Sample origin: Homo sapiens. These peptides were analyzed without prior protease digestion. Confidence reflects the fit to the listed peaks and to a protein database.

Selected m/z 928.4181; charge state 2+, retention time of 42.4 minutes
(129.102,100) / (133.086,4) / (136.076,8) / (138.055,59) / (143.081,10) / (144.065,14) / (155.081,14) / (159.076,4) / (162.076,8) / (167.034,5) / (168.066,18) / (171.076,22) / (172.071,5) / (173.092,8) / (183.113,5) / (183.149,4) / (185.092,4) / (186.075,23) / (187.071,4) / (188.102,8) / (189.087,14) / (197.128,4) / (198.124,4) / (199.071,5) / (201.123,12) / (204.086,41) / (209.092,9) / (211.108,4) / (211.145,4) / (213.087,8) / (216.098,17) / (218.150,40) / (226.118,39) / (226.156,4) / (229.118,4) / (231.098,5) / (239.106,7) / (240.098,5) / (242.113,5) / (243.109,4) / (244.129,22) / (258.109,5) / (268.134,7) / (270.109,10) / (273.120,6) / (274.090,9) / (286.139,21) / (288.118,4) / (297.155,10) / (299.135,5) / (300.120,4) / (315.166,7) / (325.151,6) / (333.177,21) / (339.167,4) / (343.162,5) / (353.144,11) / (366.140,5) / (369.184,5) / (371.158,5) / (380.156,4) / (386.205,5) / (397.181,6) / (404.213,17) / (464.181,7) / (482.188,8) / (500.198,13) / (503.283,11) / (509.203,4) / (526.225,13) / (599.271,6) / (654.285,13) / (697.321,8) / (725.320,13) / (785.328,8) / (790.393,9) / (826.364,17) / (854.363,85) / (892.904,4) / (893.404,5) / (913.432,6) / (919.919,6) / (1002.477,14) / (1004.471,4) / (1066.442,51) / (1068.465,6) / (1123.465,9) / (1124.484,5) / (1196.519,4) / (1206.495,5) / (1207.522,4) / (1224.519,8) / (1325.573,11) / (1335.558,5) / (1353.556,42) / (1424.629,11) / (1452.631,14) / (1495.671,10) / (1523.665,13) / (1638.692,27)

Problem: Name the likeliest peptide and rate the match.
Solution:
1) [-17.0265]-QREEQAEPDGTEVADKA (almost certain)

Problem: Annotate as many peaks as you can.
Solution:
y2 +KA	218.15
y3 +D	333.18
y4 +A	404.21
y5 +V	503.28
y8 +GTE	790.39
y10 +PD	1002.48
b3 +[-17.0265]-QRE	397.18
b4 +E	526.23
b5 +Q	654.29
b6 +A	725.32
b7 +E	854.36
b9 +PD	1066.44
b10 +G	1123.47
b11 +T	1224.52
b12 +E	1353.56
b13 +V	1452.63
b14 +A	1523.67
b15 +D	1638.69
y2-NH3	201.12
y3-H2O	315.17
y4-H2O	386.21
b3-NH3	380.16
b4-NH3	509.20
b11-H2O	1206.50
b12-H2O	1335.56
a3	369.18
a7	826.36
a11	1196.52
a13	1424.63
a14	1495.67
PDG internal	270.11
VAD internal	286.14
GTE internal	288.12
PDGT internal	371.16
PDGTE internal	500.20
PDGTEV internal	599.27

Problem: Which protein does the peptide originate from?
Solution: Myosin-2 (MYH2, Q9UKX2), residues 371 to 387 (shared; other genes: 4).

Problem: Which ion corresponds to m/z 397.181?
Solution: The peak at m/z 397.181 belongs to b3, i.e. the first 3 residues (QRE), charge 1+.

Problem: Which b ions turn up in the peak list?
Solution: b3, b4, b5, b6, b7, b9, b10, b11, b12, b13, b14 and b15.

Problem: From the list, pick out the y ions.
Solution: y2, y3, y4, y5, y8 and y10.